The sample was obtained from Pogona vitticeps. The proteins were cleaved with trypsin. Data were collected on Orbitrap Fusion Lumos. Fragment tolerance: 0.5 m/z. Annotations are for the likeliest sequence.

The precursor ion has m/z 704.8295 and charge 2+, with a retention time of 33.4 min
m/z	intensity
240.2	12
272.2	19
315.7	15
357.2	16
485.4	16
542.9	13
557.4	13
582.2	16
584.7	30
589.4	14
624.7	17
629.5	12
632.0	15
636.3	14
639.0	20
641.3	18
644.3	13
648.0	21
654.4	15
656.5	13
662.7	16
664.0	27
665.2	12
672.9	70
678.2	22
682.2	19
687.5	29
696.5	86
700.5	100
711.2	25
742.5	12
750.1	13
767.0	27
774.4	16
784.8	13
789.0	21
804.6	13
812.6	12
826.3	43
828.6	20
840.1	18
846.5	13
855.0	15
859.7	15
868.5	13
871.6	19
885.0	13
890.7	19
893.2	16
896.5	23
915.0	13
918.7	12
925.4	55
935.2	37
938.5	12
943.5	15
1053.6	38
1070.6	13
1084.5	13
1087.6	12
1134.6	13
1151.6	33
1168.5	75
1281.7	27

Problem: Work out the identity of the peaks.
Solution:
ion	m/z
y4	589.4
y7 +AM[Oxidation]Q	935.2
y9 +SE	1151.6
b2-18	240.2
b10(2+) or y10-18(2+)	632.0

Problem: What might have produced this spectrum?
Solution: {"KESEAM[Oxidation]QWQQK": "highly likely"}

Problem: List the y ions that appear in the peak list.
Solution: y4, y7 and y9.